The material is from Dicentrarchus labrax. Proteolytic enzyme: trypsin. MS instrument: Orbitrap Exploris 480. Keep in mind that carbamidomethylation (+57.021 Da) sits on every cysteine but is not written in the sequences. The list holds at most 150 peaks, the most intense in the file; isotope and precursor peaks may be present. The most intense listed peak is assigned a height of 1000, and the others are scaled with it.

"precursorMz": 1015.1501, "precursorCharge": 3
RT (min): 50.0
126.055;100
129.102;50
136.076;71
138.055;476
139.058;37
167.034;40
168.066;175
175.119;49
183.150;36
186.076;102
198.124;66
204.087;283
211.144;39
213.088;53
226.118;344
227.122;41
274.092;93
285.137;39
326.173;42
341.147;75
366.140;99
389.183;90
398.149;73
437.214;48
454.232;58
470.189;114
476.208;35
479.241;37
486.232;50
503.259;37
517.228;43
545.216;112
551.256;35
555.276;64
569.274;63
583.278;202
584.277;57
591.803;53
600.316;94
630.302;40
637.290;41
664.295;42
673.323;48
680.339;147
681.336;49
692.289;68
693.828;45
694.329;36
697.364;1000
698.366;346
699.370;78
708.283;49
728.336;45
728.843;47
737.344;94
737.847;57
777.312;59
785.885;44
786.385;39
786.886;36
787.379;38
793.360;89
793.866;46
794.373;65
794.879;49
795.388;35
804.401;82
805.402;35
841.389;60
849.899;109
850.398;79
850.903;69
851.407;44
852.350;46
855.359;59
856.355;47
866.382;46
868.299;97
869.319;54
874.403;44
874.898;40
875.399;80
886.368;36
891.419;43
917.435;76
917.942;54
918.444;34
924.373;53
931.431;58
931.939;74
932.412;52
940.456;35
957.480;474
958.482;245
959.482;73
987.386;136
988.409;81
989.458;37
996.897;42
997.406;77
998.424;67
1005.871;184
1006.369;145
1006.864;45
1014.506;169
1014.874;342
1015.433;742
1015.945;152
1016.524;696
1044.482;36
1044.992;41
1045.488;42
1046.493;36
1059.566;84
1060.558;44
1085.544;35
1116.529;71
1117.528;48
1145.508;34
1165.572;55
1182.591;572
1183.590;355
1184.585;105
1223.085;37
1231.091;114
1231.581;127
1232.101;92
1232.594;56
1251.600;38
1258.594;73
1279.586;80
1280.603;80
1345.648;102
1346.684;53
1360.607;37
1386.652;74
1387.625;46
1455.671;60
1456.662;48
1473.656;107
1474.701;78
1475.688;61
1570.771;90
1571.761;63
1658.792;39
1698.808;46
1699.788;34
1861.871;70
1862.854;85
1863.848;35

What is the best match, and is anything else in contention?
LPDQEPPMHGGVQSPQYPQPYPPNQNK [very strong]

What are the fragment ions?
- 503.259: y4
- 600.316: y5
- 697.364: y6
- 957.480: y8
- 479.241: y8++
- 1085.544: y9
- 1182.591: y10
- 591.803: y10++
- 1345.648: y11
- 673.323: y11++
- 1570.771: y13
- 1231.091: y22++
- 211.144: b2
- 326.173: b3
- 454.232: b4
- 583.278: b5
- 1258.594: b12
- 1386.652: b13
- 693.828: b13++
- 737.344: b14++
- 1698.808: b16
- 849.899: b16++
- 1861.871: b17
- 931.431: b17++
- 129.102: y1-H2O
- 486.232: y4-NH3
- 680.339: y6-NH3
- 940.456: y8-NH3
- 1165.572: y10-NH3
- 1455.671: b14-H2O
- 728.336: b14-H2O++
- 841.389: b16-NH3++
- 183.150: a2
- 555.276: a5
- 198.124: internal-PQ-CO
- 213.088: internal-PD
- 226.118: internal-PQ
- 341.147: internal-PDQ
- 389.183: internal-PQY
- 437.214: internal-PPNQ
- 470.189: internal-PDQE
- 551.256: internal-PPNQN
- 569.274: internal-PYPPN
- 664.295: internal-PDQEPP
- 136.076: immonium Y
- 227.122: internal-PQ 13C
- 584.277: b5 13C
- 694.329: b13++ 13C
- 698.366: y6 13C
- 699.370: y6 13C2
- 728.843: b14-H2O++ 13C
- 737.847: b14++ 13C
- 850.398: b16++ 13C
- 850.903: b16++ 13C2
- 851.407: b16++ 13C3
- 931.939: b17++ 13C
- 958.482: y8 13C
- 959.482: y8 13C2
- 1183.590: y10 13C
- 1184.585: y10 13C2
- 1456.662: b14-H2O 13C

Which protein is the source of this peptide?
complement subcomponent C1r (A0A8C4F5A9), residues 38 to 64; the same sequence is also encoded elsewhere (other genes: 3).

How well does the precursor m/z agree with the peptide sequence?
Expected m/z 1015.1504; deviation -0.3 ppm.

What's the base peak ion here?
m/z 697.364 is y6: the last 6 residues (PPNQNK), charge 1+.